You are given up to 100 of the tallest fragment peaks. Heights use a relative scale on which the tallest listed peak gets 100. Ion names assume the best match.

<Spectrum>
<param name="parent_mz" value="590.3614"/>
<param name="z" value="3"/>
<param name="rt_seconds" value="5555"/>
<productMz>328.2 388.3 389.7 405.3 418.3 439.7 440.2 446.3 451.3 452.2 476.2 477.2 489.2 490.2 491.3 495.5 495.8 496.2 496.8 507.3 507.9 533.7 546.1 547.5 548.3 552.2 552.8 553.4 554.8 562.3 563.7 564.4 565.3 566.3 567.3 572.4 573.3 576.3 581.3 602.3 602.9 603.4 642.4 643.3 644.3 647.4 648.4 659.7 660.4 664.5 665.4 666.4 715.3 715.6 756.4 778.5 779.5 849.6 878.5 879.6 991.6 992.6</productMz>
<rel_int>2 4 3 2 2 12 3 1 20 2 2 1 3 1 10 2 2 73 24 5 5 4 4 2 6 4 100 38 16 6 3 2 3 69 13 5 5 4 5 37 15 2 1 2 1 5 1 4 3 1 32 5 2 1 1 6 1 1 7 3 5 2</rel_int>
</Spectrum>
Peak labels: {"451.3": "y1", "566.3": "y2", "665.4": "y3", "778.5": "y4", "878.5": "b5", "439.7": "b5 2+", "991.6": "b6", "496.2": "b6 2+", "552.8": "b7 2+", "602.3": "b8 2+", "548.3": "y2-H2O", "647.4": "y3-H2O", "452.2": "y1 isotope", "567.3": "y2 isotope", "648.4": "y3-H2O isotope", "666.4": "y3 isotope", "779.5": "y4 isotope", "879.6": "b5 isotope", "992.6": "b6 isotope"}
Rank 1: [TMTpro]-LPAEYLLVDK[TMTpro]
P(correct): 0.99
Chemical formula: C71[13C]14H139N13[15N]4O22
Calculated monoisotopic mass: 1768.0632 Da
Precursor error: -0.5 ppm
Share of listed intensity explained: 66%
Bonds covered: 5 of 9
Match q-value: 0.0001
From protein: Catalase-peroxidase (katG, A0A291Q0V3)
Residues: 602-611
Residues the ladder does not order: L1-Y5

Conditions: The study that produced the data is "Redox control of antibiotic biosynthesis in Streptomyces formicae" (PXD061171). Sample origin: Streptomyces formicae. Conditions of this sample: material: whole-cell biomass; medium: SFM agar; time: 5 days growth. The peptides result from digestion with trypsin. Fragmentation: CID; instrument: Orbitrap Eclipse. MS2 resolution: low (0.5 m/z tolerance).